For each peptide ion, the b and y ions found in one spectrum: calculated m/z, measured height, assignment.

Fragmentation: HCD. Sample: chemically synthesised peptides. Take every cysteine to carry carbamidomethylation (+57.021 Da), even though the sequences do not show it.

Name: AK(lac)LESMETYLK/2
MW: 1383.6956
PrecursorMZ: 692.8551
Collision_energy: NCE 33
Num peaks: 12
147.113 35 y1
260.197 15 y2
272.160 100 b2
385.245 21 b3
423.260 12 y3
524.308 21 y4
619.802 7 b10^2+
732.360 7 b6
784.391 18 y6
871.423 39 y7
1000.466 49 y8
1113.550 77 y9

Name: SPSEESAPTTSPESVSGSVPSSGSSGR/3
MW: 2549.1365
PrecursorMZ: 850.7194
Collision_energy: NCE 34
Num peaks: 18
175.119 7 y1
185.092 4 b2
367.675 5 y8^2+
401.167 4 b4
463.226 3 y5
530.209 5 b5
550.258 4 y6
637.290 7 y7
688.278 13 b7
734.343 100 y8
833.411 8 y9
920.443 10 y10
977.465 18 y11
987.427 3 b10
1064.497 31 y12
1074.459 10 b11
1379.640 3 y15
1476.693 2 y16

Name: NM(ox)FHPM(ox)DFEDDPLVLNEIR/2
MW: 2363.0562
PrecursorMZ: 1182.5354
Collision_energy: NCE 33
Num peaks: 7
175.119 40 y1
262.086 30 b2
288.203 15 y2
409.154 18 b3
546.213 16 b4
644.373 14 y5
953.578 100 y8

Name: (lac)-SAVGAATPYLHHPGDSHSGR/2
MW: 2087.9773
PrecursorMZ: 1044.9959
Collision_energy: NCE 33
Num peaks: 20
175.119 5 y1
319.172 5 y3
456.231 5 y4
458.225 13 b5
529.262 4 b6
543.263 43 y5
630.309 15 b7
715.312 4 y7
730.345 17 y13^2+
780.869 7 y14^2+
812.365 100 y8
949.423 41 y9
1086.482 22 y10
1140.568 9 b11
1199.566 9 y11
1277.627 7 b12
1362.630 4 y12
1459.682 36 y13
1546.729 3 b15
1560.730 10 y14

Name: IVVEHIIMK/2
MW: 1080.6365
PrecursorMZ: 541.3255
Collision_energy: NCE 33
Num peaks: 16
147.113 30 y1
213.160 54 b2
278.153 18 y2
312.228 5 b3
321.194 7 y5^2+
391.237 14 y3
435.249 29 y7^2+
484.784 19 y8^2+
504.321 12 y4
578.330 17 b5
641.380 33 y5
691.414 21 b6
770.423 35 y6
804.498 10 b7
869.491 100 y7
968.560 23 y8

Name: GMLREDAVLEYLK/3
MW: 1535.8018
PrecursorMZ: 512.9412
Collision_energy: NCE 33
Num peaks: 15
147.113 36 y1
189.069 3 b2
260.197 31 y2
333.197 4 y5^2+
423.260 33 y3
458.254 4 b4
552.303 43 y4
618.335 17 y10^2+
665.387 71 y5
674.877 39 y11^2+
702.324 63 b6
764.455 7 y6
773.361 100 b7
835.492 4 y7
872.429 32 b8

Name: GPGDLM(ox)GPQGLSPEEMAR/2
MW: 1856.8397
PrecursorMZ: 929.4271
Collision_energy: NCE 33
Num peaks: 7
155.081 4 b2
175.119 40 y1
212.103 100 b3
246.156 17 y2
327.130 27 b4
440.214 11 b5
587.249 4 b6

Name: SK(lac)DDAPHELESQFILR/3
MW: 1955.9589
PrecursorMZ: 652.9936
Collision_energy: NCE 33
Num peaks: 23
175.119 100 y1
288.155 29 b2
288.203 11 y2
401.287 9 y3
403.182 6 b3
412.183 8 b7^2+
476.704 9 b8^2+
518.209 4 b4
548.355 13 y4
636.341 36 y10^2+
676.414 5 y5
684.867 46 y11^2+
720.386 11 y12^2+
763.446 34 y6
777.899 16 y13^2+
823.358 4 b7
835.413 48 y14^2+
892.489 35 y7
935.471 4 y15^2+
1005.573 54 y8
1134.615 43 y9
1271.674 16 y10
1368.727 9 y11

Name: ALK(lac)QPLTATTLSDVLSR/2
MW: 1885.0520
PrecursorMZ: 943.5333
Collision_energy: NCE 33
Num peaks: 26
175.119 4 y1
185.128 4 b2
262.151 2 y2
375.235 2 y3
385.245 30 b3
474.303 10 y4
513.303 3 b4
549.314 1 b10^2+
589.330 2 y5
610.356 1 b5
676.362 5 y6
687.385 2 y13^2+
723.440 1 b6
751.415 1 y14^2+
789.446 4 y7
824.488 1 b7
890.494 7 y8
895.525 1 b8
991.542 13 y9
996.572 2 b9
1062.579 15 y10
1163.627 18 y11
1276.711 6 y12
1373.763 100 y13
1501.822 10 y14
1701.938 1 y15